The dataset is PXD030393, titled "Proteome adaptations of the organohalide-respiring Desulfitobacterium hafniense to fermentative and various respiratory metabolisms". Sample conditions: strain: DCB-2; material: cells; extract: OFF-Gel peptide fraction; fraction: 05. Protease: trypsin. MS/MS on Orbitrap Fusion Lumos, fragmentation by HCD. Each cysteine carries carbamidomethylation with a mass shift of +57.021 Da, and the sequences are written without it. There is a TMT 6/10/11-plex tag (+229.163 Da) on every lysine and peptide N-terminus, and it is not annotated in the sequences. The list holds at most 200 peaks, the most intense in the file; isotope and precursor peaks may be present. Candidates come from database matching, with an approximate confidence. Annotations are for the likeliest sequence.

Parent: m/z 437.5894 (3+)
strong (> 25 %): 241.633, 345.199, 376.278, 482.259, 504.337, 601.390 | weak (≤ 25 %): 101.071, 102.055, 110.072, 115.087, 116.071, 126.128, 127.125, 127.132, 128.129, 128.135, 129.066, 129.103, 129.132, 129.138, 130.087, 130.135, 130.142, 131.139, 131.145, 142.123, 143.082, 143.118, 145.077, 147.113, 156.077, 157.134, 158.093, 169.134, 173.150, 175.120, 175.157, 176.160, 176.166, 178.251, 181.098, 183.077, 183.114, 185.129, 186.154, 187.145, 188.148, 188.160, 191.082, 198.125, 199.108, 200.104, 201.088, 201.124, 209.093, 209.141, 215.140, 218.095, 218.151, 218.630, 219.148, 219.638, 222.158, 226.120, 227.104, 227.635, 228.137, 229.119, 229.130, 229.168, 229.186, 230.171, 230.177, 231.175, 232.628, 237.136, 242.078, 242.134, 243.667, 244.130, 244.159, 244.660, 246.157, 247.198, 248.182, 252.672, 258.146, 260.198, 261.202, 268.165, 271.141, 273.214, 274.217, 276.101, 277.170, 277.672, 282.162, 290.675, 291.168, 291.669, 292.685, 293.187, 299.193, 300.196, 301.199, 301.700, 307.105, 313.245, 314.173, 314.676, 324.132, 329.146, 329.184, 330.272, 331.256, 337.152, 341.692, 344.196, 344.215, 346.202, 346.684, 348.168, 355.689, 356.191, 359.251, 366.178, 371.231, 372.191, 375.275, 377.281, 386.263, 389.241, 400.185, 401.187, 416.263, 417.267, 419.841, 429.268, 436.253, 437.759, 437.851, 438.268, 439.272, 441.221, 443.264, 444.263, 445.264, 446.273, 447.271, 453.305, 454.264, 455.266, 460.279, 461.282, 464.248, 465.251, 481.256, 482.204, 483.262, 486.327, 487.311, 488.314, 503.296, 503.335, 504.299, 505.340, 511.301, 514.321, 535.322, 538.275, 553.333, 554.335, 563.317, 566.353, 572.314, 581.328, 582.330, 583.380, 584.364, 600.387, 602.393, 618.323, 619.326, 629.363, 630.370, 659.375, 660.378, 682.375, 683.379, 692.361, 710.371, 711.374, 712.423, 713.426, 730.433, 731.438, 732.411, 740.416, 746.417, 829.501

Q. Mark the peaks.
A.
mz,ion
376.278,y1 +K
504.337,y2 +Q
252.672,y2^2+
601.390,y3 +P
301.199,y3^2+
730.433,y4 +E
829.501,y5 +V
277.170,y5^3+
345.199,b1 +N[Deamidated]
482.259,b2 +H
241.633,b2^2+
581.328,b3 +V
291.168,b3^2+
710.371,b4 +E
355.689,b4^2+
359.251,y1-NH3
486.327,y2-H2O
487.311,y2-NH3
244.159,y2-NH3^2+
583.380,y3-H2O
584.364,y3-NH3
292.685,y3-NH3^2+
712.423,y4-H2O
464.248,b2-H2O
232.628,b2-H2O^2+
563.317,b3-H2O
282.162,b3-H2O^2+
692.361,b4-H2O
346.684,b4-H2O^2+
454.264,a2
553.333,a3
682.375,a4
198.125,internal-PQ-CO
199.108,internal-EP-CO
201.124,internal-VE-CO
209.093,internal-EP-H2O
209.141,internal-HV-CO
226.120,internal-PQ
227.104,internal-EP
229.119,internal-VE
237.136,internal-HV
348.168,internal-HVE-H2O
366.178,internal-HVE
101.071,immonium Q
102.055,immonium E
110.072,immonium H
230.171,intact tag
126.128,tag reporter
127.125,tag reporter
127.132,tag reporter
128.129,tag reporter
128.135,tag reporter
129.132,tag reporter
129.138,tag reporter
130.135,tag reporter
130.142,tag reporter
131.139,tag reporter
131.145,tag reporter
231.175,intact tag M+1
242.134,b2^2+ M+1
244.660,y2-NH3^2+ M+1
291.669,b3^2+ M+1
293.187,y3-NH3^2+ M+1
301.700,y3^2+ M+1
346.202,b1 M+1
356.191,b4^2+ M+1
377.281,y1 M+1
455.266,a2 M+1
465.251,b2-H2O M+1
483.262,b2 M+1
488.314,y2-NH3 M+1
505.340,y2 M+1
554.335,a3 M+1
582.330,b3 M+1
602.393,y3 M+1
683.379,a4 M+1
711.374,b4 M+1
713.426,y4-H2O M+1
731.438,y4 M+1

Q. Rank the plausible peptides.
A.
1. N[Deamidated]HVEPQK | 99%